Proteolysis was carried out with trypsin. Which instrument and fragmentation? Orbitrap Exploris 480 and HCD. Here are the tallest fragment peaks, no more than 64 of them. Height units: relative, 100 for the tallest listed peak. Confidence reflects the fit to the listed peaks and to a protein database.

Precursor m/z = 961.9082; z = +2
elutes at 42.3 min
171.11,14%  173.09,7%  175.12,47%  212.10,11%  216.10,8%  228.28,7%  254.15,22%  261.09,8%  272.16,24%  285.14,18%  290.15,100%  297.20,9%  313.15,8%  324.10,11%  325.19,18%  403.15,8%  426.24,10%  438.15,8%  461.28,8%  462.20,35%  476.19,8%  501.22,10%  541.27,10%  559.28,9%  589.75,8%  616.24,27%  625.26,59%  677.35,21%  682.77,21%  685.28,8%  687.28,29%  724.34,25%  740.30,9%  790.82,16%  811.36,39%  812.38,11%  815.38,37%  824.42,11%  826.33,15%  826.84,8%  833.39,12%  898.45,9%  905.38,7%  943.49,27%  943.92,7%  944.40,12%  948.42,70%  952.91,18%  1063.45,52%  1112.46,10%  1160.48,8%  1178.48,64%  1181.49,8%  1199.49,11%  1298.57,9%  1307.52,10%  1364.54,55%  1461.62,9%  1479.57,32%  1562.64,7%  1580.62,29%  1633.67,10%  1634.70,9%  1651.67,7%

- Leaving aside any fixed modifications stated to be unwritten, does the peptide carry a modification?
  Yes, namely deamidation on N9.

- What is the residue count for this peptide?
  Peptide length = 18 residues.

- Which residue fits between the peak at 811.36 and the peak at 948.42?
  The gap comes to 137.06. The residue that fits is histidine (H), residue mass 137.06.

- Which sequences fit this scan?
  LGTATDGEN(deam)DHSVYGDDR
Probability correct: 99%

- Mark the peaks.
  - y2+, 290.15
- y8+, 948.42
- y10+, 1178.48
- y5+, 625.26
- y12+, 1364.54
- y9+, 1063.45
- y1+, 175.12
- y7+, 811.36
- y4+, 462.20
- y13+, 1479.57
- y14+, 1580.62
- y6+, 724.34
- b3+, 272.16
- b3-H2O+, 254.15
- y12++, 682.77
- b4-H2O+, 325.19
- p-H2O++, 952.91
- y14++, 790.82
- y15++, 826.33
- b2+, 171.11
- b12+, 1199.49
- b11+, 1112.46
- b6-H2O+, 541.27
- y11+, 1307.52
- b16+, 1633.67
- b5-H2O+, 426.24
- b13+, 1298.57
- b6+, 559.28
- b14+, 1461.62
- y13++, 740.30
- y10++, 589.75
- int(TDGE), 403.15
- y10-H2O+, 1160.48
- b12-H2O+, 1181.49
- y15+, 1651.67
- int(TA), 173.09

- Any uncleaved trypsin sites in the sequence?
  Missed sites: 0.